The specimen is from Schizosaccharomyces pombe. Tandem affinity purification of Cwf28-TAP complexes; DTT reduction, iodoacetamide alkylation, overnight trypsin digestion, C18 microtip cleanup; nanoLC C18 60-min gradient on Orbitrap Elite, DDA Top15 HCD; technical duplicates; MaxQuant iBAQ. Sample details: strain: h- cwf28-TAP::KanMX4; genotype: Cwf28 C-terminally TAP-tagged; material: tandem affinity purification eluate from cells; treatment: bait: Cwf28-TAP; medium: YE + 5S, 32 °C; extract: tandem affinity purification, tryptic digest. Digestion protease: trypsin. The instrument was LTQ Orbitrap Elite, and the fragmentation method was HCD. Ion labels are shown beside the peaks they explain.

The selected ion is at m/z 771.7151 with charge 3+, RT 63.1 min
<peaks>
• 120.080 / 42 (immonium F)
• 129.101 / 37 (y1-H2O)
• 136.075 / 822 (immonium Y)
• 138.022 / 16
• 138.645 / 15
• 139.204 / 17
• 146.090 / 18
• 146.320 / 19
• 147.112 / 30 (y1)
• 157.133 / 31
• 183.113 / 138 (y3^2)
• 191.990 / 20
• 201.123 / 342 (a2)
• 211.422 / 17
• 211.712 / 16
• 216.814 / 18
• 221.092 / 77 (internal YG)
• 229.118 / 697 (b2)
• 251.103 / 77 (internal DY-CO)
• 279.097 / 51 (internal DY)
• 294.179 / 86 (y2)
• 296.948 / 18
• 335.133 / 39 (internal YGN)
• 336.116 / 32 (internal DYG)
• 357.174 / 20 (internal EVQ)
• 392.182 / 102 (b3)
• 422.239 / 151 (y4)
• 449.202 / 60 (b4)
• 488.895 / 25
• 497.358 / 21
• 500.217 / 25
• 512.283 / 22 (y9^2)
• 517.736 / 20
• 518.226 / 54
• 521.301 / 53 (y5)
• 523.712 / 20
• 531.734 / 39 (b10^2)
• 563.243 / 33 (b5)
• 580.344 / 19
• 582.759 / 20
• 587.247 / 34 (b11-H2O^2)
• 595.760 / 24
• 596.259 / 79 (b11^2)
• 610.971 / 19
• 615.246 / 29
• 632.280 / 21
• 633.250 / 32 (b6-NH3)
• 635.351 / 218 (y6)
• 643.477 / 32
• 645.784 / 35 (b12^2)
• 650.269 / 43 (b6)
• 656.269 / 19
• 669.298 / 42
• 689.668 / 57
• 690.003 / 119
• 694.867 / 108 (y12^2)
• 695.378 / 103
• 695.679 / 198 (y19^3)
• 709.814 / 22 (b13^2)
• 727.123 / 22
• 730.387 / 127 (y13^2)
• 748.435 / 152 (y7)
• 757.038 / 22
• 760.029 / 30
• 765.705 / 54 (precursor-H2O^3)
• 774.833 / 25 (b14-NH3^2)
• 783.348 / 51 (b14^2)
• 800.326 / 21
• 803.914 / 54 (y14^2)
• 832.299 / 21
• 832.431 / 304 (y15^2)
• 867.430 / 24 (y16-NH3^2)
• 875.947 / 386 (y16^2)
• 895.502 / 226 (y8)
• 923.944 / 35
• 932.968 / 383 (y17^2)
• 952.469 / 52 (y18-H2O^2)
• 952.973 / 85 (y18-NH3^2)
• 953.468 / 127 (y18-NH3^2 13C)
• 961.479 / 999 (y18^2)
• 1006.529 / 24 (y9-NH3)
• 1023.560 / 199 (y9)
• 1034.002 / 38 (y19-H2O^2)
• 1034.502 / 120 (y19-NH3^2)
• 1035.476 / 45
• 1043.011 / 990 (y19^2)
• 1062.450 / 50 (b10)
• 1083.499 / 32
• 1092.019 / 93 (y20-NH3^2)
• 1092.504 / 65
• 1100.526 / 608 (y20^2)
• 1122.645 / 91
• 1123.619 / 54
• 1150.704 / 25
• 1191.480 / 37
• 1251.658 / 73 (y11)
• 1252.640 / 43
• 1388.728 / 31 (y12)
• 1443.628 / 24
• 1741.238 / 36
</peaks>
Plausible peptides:
1. LDYGNSGFAHEVQFINVGAFK, probability 99%
Modifications: none
Calculated monoisotopic mass: 2312.1226 Da
Share of listed intensity explained: 86%
Bond coverage: 20 of 20
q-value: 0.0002